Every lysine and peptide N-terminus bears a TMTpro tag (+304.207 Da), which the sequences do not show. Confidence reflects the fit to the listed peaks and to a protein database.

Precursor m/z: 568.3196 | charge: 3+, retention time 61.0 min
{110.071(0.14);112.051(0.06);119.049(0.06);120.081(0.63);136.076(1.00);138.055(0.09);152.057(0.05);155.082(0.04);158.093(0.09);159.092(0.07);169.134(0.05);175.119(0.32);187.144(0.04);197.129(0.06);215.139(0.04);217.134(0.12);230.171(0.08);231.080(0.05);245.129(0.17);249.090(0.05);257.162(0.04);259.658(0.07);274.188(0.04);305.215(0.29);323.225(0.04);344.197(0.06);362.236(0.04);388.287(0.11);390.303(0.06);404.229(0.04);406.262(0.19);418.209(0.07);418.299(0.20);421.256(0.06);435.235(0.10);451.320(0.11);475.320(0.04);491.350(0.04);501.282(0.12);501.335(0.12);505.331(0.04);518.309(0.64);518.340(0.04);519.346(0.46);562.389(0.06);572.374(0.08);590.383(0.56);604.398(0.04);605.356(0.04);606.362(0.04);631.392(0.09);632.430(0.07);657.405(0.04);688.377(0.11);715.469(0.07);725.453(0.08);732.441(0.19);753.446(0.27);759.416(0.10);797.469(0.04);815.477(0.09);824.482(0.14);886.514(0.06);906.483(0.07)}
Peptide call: LTAYAM[Oxidation]TIPFVR (confidence 99%)
Modified residues: oxidation on M6
Intensity explained: 76%
Bonds covered: 11 of 11
Protein match: Trifunctional enzyme subunit alpha, mitochondrial (HADHA, P40939)
Organism: Homo sapiens
Measured neutral mass: 1701.937 Da
What each peak is: immonium Y at 136.076 | y4 at 518.309 | immonium F at 120.081 | b3 at 590.383 | b2 at 519.346 | y1 at 175.119 | tag ion at 305.215 | b4 at 753.446 | b1 at 418.299 | y6 at 732.441 | internal-PF at 245.129 | b5 at 824.482 | b2-18 at 501.335 | internal-PF-28 at 217.134 | y4-17 at 501.282 | y5 at 631.392 | y7-64 at 815.477 | y1-17 at 158.093 | a4 at 725.453 | b3-18 at 572.374 | y4^2 at 259.658 | a1 at 390.303 | y8-64 at 886.514 | a3 at 562.389 | internal-PFV at 344.197 | internal-TI-18 at 197.129 | y3 at 421.256 | internal-M[Oxidation]T-18 at 231.080 | internal-M[Oxidation]T at 249.090 | internal-TI at 215.139 | y3-17 at 404.229 | y2-17 at 257.162 | y2 at 274.188 | internal-TI-28 at 187.144 | a2 at 491.350

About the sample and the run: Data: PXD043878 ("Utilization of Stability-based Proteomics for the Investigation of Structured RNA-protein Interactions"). Taxonomy: Homo sapiens. Conditions of this sample: strain: LNCaP; material: nuclear lysate. Digest: trypsin. How were the spectra acquired? On Orbitrap Exploris 480, using HCD.